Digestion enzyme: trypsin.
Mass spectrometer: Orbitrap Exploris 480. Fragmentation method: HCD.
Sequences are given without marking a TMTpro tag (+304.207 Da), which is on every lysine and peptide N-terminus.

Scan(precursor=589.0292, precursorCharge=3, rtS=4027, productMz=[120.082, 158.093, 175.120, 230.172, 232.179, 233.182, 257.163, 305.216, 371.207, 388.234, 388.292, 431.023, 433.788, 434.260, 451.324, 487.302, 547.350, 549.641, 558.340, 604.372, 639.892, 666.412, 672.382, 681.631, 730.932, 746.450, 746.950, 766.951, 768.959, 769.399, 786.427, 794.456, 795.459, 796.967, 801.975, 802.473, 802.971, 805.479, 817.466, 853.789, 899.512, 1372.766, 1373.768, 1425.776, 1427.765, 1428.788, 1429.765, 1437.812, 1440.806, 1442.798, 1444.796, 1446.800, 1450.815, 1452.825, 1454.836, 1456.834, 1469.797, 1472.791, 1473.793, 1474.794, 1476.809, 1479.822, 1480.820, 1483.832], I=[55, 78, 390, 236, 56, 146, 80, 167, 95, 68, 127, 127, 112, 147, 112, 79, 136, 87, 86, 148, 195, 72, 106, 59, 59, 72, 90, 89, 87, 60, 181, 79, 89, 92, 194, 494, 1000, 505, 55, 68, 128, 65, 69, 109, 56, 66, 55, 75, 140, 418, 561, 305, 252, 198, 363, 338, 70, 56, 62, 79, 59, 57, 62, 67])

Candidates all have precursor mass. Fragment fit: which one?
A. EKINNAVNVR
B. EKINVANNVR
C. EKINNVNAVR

The peptide is EKINNAVNVR (A). Totals of matched b and y ions: 14 for A, 10 for B and 11 for C.

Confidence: secure
What each peak is: 175.120 (y1) | 639.892 (b6 2+) | 786.427 (y7) | 305.216 (whole tag) | 604.372 (b5 2+) | 434.260 (b1) | 547.350 (b4 2+) | 899.512 (y8) | 433.788 (b2 2+) | 672.382 (y6) | 371.207 (y3-NH3) | 746.950 (b8 2+ M+1) | 558.340 (y5) | 257.163 (y2-NH3) | 487.302 (y4) | 158.093 (y1-NH3) | 746.450 (b8 2+) | 666.412 (y9 2+) | 388.234 (y3) | 769.399 (y7-NH3)